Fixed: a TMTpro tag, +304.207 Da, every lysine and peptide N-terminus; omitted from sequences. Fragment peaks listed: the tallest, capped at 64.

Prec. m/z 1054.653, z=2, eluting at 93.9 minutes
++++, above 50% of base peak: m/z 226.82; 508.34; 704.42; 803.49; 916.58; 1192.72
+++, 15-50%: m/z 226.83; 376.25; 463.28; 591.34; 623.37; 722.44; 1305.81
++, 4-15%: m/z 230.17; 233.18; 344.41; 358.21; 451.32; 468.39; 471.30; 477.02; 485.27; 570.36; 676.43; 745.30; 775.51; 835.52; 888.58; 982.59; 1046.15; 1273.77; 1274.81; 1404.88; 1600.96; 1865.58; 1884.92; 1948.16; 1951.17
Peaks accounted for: y1 at 451.32; y2 at 508.34; y3 at 623.37; y4 at 722.44; y5 at 835.52; y6 at 982.59; y8 at 1192.72; y9 at 1305.81; y10 at 1404.88; b1 at 376.25; b2 at 463.28; b3 at 591.34; b4 at 704.42; b5 at 803.49; b6 at 916.58; b9 at 1273.77; b12 at 1600.96; a4 at 676.43; a6 at 888.58; prec-NH3 2+ at 1046.15; int(PLF) at 358.21; int(LPLF) at 471.30; int(PLFLV) at 570.36
Match: ASQLVLPLFLVDGK
Conf.: 99%
PTMs: only the fixed ones; Molecular formula: C87[13C]14H168N18[15N]4O25; Cleavages seen: 12 of 13; Source protein: Delta-aminolevulinic acid dehydratase (hemB, Q6MHU2); Protein positions: 39-52; Taxon: Bdellovibrio bacteriovorus; Order not shown by the fragments: P7-L8

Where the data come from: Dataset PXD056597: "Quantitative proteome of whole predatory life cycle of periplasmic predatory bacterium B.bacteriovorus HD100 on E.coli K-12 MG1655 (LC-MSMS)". Organism of origin: Bdellovibrio bacteriovorus HD100. Experimental condition: strain: HD100 and K-12 MG1655; material: cell pellet; genotype: wild type; medium: Ca/HEPES buffer. The peptides result from digestion with trypsin. Mass spectrometer used: Orbitrap Fusion Lumos.